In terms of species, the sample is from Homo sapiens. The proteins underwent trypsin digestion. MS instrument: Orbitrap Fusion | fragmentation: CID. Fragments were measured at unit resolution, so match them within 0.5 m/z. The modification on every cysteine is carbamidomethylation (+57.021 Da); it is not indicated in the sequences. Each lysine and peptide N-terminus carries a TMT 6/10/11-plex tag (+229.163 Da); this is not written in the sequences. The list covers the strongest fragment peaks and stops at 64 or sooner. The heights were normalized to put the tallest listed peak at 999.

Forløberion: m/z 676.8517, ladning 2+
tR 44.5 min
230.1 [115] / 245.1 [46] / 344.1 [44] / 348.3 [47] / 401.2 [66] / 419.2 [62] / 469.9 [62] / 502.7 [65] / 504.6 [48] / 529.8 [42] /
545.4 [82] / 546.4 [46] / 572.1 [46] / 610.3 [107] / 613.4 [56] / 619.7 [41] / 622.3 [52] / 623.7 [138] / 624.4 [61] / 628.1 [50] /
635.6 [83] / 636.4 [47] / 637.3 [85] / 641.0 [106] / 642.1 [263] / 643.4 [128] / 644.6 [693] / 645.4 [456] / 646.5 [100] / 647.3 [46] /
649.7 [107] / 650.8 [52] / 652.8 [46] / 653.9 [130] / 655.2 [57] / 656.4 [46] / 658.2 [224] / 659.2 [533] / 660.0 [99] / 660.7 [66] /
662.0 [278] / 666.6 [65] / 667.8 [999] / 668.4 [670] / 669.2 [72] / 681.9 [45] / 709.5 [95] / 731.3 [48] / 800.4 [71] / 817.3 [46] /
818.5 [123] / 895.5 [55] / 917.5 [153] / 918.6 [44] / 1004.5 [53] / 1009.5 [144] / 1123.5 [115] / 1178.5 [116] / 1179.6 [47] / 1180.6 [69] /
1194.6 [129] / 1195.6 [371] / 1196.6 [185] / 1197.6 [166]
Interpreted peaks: y2-NH3 at 245.1; b1 at 344.1; b2 at 401.2; y4-NH3 at 419.2; b4 at 545.4; y6 at 622.3; b5 at 644.6; precursor-H2O++ at 667.8; y7 at 709.5; b6 at 731.3; b7-H2O at 800.4; b7 at 818.5; y9 at 895.5; b8 at 917.5; b8 M+1 at 918.6; b9 at 1004.5; y11 at 1009.5; b11 at 1178.5; b11 M+1 at 1179.6
Best match: NGGSVSSVSSSR (0.99)
Mods: only the fixed ones
Matched intensity: 34%
Bond coverage: 10 of 11
From protein: Inactive rhomboid protein 2 (RHBDF2, Q6PJF5)
Precursor neutral mass: 1351.689 Da
Order taken from the database: none